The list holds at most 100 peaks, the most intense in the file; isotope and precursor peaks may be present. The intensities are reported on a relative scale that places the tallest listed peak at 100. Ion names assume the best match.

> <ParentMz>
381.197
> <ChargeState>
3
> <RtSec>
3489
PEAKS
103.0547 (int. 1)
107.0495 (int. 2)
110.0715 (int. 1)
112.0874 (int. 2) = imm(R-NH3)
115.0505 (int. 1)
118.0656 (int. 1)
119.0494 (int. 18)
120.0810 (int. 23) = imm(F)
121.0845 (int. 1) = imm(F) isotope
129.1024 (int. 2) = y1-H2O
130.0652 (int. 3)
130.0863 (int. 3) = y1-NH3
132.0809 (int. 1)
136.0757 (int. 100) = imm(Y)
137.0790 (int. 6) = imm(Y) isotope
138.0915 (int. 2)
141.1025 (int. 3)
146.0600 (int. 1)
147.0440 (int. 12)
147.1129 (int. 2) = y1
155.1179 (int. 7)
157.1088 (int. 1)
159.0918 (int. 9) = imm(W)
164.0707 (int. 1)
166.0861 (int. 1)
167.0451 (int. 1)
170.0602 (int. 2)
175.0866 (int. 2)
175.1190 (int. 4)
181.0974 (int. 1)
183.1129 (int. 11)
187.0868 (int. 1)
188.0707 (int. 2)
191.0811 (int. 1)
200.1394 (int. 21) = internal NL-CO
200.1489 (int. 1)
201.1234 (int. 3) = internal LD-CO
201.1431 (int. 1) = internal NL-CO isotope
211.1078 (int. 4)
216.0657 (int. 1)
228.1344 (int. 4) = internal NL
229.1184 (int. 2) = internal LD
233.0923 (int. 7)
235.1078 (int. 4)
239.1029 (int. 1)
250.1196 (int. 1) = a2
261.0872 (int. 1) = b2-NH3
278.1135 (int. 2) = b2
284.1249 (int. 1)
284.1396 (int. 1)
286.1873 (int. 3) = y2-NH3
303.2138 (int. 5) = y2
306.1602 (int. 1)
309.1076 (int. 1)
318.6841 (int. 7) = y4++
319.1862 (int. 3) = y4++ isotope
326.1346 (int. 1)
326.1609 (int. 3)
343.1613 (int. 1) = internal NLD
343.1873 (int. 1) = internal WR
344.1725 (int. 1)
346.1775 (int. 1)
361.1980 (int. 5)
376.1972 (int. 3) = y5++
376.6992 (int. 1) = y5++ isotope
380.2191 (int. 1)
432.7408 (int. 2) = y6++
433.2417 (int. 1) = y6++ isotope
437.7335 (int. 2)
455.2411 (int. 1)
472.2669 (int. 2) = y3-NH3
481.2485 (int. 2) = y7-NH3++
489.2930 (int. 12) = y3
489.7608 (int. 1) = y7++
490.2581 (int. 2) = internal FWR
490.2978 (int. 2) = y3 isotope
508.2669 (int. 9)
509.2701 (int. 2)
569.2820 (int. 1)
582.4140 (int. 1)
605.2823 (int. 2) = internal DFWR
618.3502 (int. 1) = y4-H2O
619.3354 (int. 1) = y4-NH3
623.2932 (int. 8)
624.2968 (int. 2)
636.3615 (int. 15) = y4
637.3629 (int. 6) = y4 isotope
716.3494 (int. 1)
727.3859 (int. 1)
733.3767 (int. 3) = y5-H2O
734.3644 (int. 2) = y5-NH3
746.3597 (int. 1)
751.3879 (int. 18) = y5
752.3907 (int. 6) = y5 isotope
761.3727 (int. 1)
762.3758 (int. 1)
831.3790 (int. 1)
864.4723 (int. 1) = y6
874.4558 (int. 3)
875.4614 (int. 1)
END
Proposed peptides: {"YNLDFWRK": 0.99}
Modifications: none; Chemical formula: C55H76N14O13; Calculated monoisotopic mass: 1140.5716 Da; Explained intensity: 67%; Backbone bonds with an ion: 7 of 7; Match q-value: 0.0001; Protein's organism: Mus musculus; Order not shown by the fragments: none

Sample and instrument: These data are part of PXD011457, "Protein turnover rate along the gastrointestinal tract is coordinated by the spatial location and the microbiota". Material from Mus musculus was analysed. The proteins underwent trypsin digestion. The peptide ions were fragmented by HCD.